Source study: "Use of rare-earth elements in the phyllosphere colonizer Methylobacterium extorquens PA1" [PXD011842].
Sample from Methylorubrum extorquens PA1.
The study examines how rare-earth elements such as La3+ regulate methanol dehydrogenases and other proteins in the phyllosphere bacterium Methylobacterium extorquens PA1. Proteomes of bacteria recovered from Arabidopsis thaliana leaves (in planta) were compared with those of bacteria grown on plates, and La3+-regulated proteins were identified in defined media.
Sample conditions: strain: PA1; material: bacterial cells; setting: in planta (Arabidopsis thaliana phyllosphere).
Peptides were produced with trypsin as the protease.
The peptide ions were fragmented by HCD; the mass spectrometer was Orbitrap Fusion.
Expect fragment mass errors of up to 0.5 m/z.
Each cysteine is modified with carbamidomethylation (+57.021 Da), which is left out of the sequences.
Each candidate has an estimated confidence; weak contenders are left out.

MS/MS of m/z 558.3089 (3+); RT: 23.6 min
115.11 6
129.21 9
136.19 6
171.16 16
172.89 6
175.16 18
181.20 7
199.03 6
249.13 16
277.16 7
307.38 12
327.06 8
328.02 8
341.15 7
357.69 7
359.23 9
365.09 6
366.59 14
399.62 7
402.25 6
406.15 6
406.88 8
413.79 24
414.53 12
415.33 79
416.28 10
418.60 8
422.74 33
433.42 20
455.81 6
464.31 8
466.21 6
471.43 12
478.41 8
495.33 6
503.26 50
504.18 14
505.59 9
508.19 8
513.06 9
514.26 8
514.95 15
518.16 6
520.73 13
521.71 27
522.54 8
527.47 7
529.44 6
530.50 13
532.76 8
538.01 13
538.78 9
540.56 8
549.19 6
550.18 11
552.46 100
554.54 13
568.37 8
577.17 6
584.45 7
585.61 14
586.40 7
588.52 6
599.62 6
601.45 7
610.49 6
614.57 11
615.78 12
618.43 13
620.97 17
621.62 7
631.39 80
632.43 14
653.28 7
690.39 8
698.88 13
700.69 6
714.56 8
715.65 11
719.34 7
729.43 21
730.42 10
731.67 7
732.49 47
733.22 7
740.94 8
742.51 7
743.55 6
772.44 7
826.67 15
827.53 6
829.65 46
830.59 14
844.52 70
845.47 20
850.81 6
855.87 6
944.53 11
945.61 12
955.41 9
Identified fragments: 175.16 y1; 359.23 y3; 503.26 y5; 631.39 y6; 732.49 y7; 829.65 y8; 944.53 y9; 698.88 y13(2+); 277.16 b2; 530.50 b4; 601.45 b5; 729.43 b6; 844.52 b7; 422.74 b7(2+); 471.43 b8(2+); 413.79 b7-H2O(2+); 249.13 a2; 415.33 y8(2+) or b3-H2O; 552.46 parent-H2O(3+); 136.19 Imm-Y; 504.18 y5 M+1; 632.43 y6 M+1; 730.42 b6 M+1; 830.59 y8 M+1; 845.47 b7 M+1
Best match: IYRPAKDPTQSGLAR (confidence 99%)
Molecular formula: C73H121N23O22; Calculated mass: 1671.9057 Da; Explained intensity: 52%; Bonds covered: 10 of 14; Source protein: ETC complex I subunit (BK022_03090, A0A1S1P4B8); Protein's organism: Methylorubrum extorquens